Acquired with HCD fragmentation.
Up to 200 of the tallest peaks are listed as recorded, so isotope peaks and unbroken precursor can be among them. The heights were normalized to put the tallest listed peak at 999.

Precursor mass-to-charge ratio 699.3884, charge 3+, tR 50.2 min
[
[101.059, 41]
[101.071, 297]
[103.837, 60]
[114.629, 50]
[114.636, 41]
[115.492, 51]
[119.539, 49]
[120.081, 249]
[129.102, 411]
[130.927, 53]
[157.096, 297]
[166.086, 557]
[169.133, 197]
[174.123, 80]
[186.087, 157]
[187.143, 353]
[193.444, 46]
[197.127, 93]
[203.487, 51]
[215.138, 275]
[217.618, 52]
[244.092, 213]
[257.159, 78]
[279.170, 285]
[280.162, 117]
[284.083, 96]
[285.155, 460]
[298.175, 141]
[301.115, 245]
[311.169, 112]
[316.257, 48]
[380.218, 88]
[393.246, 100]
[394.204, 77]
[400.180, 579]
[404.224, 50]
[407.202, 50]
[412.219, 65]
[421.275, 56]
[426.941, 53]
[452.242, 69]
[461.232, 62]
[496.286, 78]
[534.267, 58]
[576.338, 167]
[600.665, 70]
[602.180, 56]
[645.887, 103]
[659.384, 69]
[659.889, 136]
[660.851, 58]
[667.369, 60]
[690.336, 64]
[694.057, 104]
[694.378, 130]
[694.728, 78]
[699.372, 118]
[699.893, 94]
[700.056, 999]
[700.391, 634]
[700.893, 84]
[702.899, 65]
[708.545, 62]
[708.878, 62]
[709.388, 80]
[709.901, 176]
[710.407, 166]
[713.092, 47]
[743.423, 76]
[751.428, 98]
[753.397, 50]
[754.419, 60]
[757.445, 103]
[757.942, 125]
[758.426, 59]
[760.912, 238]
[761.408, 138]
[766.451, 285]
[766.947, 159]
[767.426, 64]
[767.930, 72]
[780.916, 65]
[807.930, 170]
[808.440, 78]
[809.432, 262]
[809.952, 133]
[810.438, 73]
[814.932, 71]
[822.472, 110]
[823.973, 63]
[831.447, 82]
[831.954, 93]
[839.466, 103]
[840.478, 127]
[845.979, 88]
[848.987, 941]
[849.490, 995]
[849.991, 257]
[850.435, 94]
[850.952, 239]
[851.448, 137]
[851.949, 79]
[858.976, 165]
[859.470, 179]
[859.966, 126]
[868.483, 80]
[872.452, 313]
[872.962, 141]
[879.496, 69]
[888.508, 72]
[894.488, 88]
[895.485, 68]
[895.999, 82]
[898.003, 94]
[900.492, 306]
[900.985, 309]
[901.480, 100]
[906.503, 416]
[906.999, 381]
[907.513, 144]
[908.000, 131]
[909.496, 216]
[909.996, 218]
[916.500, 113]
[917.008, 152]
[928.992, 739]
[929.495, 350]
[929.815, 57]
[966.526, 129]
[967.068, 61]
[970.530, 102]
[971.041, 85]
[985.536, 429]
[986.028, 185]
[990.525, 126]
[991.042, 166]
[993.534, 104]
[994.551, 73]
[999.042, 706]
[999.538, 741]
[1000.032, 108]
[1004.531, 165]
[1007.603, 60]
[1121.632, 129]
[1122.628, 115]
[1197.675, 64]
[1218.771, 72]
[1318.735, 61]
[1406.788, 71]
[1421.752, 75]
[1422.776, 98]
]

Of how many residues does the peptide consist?
Residues: 19.

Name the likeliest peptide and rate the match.
VGQDPVLRQVEGKNPVTIF
How sure: confident

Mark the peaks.
849.490 y(15)²⁺ M+1; 848.987 y(15)²⁺; 999.538 y(18)²⁺ M+1; 999.042 y(18)²⁺; 400.180 b(4); 166.086 y(1); 285.155 b(3); 906.503 y(16)²⁺; 129.102 a(2); 906.999 y(16)²⁺ M+1; 187.143 int(TI-CO); 900.492 b(17)-H2O²⁺; 157.096 b(2); 101.071 imm(Q); 279.170 y(2); 215.138 int(TI); 809.432 b(15)²⁺; 849.991 y(15)²⁺ M+2; 120.081 imm(F); 301.115 int(GQD); 760.912 b(14)²⁺; 909.996 b(17)²⁺ M+1; 909.496 b(17)²⁺; 244.092 int(QD); 169.133 int(PV-CO); 859.470 b(16)²⁺ M+1; 576.338 y(5); 1004.531 y(9); 858.976 b(16)²⁺; 186.087 int(GQ); 298.175 int(PVT); 761.408 b(14)²⁺ M+1; 694.378 y(12)²⁺; 840.478 y(15)-NH3²⁺; 859.966 b(16)²⁺ M+2; 990.525 y(18)-NH3²⁺; 280.162 int(PVT-H2O); 311.169 int(NPV); 1000.032 y(18)²⁺ M+2; 993.534 b(9); 970.530 y(17)²⁺; 197.127 int(PV); 380.218 y(3); 709.388 b(7); 257.159 a(3); 412.219 int(NPVT)

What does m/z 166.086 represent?
Assignment for m/z 166.086: y(1), i.e. the last residue (F), charge 1+.